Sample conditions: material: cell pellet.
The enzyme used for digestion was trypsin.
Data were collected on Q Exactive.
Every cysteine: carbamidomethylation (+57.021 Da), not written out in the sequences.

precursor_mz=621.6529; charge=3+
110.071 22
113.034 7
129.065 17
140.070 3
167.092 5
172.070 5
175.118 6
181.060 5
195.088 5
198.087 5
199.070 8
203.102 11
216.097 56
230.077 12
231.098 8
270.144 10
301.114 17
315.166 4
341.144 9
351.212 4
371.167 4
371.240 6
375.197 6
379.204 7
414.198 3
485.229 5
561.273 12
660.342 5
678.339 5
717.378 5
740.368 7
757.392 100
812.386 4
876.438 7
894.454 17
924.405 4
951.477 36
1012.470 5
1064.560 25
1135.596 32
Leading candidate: TNVN[+0.9840]GGAIALGHPVGASGNR
Est. probability: 98%
Mods: deamidation on N4; Calculated monoisotopic mass: 1861.9395 Da; Error: -1.4 ppm; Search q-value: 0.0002; Order not fixed by the main ion series: T1-N2, G5-I8, G15-N19
Fragment matches: 175.118: y1; 561.273: y6; 660.342: y7; 757.392: y8; 379.204: y8 2+; 894.454: y9; 951.477: y10; 1064.560: y11; 1135.596: y12; 717.378: y16 2+; 216.097: b2; 315.166: b3; 740.368: y8-NH3; 876.438: y9-H2O; 198.087: b2-H2O; 199.070: b2-NH3; 129.065: int GA; 167.092: int GH-CO; 172.070: int GN; 195.088: int GH; 230.077: int N[+0.9840]GG; 301.114: int N[+0.9840]GGA; 110.071: Imm-H